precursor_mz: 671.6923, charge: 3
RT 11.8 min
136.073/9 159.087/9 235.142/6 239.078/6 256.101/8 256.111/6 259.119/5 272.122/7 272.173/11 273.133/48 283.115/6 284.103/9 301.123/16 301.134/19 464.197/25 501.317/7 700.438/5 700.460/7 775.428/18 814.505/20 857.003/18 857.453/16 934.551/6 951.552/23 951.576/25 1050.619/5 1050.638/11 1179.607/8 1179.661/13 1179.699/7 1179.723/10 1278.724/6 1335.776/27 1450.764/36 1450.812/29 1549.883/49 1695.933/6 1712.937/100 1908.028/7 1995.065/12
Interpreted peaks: {"y2+": 272.173, "y4+": 501.317, "y6+": 700.438, "y7+": 814.505, "y8+": 951.552, "y9+": 1050.619, "y10+": 1179.661, "y11+": 1278.724, "y12+": 1335.776, "y13+": 1450.764, "y14+": 1549.883, "y14++": 775.428, "y15+": 1712.937, "b2+": 301.134, "b3+": 464.197, "y8-NH3+": 934.551, "y15-NH3+": 1695.933, "b2-H2O+": 283.115, "b2-NH3+": 284.103, "a2+": 273.133, "int. VDG": 272.122, "Imm-Y": 136.073}
Top hit: NWYVDGVEVHNAKTKPR - very high
Calculated monoisotopic mass: 2012.0228 Da | Precursor mass error: +16.0 ppm | Backbone bonds with an ion: 12 of 16 | Precursor neutral mass: 2012.055 Da

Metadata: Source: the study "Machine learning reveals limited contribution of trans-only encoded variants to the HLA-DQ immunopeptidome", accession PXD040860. Species sampled: Homo sapiens. Conditions of this sample: run type: fraction series; strain: IHW09075; material: HLA-homozygous B lymphoblastoid cells; medium: RPMI with 15% fetal bovine serum and sodium pyruvate; extract: HLA-DQ-bound peptides (SPVL3 antibody affinity eluate); fraction: RP-HPLC fraction 20. The samples were not digested with a protease. Acquired on TripleTOF 5600.